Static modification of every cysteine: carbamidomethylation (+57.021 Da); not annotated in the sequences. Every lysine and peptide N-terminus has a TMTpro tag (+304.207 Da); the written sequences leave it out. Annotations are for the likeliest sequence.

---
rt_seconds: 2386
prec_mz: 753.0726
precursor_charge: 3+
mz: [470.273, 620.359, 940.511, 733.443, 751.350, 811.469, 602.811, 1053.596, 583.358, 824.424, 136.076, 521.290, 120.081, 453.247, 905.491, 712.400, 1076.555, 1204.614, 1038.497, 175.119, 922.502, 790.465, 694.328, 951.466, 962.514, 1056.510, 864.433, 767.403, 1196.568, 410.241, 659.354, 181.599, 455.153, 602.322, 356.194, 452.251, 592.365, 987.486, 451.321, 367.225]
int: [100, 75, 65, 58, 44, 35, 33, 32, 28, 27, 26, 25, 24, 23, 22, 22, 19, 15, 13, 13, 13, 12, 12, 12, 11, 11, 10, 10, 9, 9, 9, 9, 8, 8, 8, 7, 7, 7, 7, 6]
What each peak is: y(1) at 175.119; y(3)-NH3 at 356.194; y(4)-NH3 at 453.247; y(4) at 470.273; b(2) at 521.290; y(5) at 583.358; a(3) at 592.365; b(3) at 620.359; y(6) at 712.400; b(4) at 733.443; b(5) at 790.465; y(7) at 811.469; b(6) at 905.491; y(8)-H2O at 922.502; y(8) at 940.511; b(7) at 962.514; y(9) at 1053.596; b(8) at 1076.555; b(9) at 1204.614
Top hit: SEVIGDGNQIEVEIPPTR - 0.99
Mods: only the fixed ones
Formula: C91[13C]7H162N24[15N]2O34
Monoisotopic mass: 2256.1922 Da
Precursor mass error: +1.7 ppm
Share of listed intensity explained: 66%
Bond coverage: 14 of 17
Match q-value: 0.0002
From protein: Phenylalanine--tRNA ligase beta subunit (Farsb, Q9WUA2)
Location: 338-355
Organism: Mus musculus

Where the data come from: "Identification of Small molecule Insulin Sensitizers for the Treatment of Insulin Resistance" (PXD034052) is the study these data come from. Organism: Mus musculus. Peptides were produced with trypsin as the protease. The mass spectrometer used was Orbitrap Eclipse, with HCD as the fragmentation method.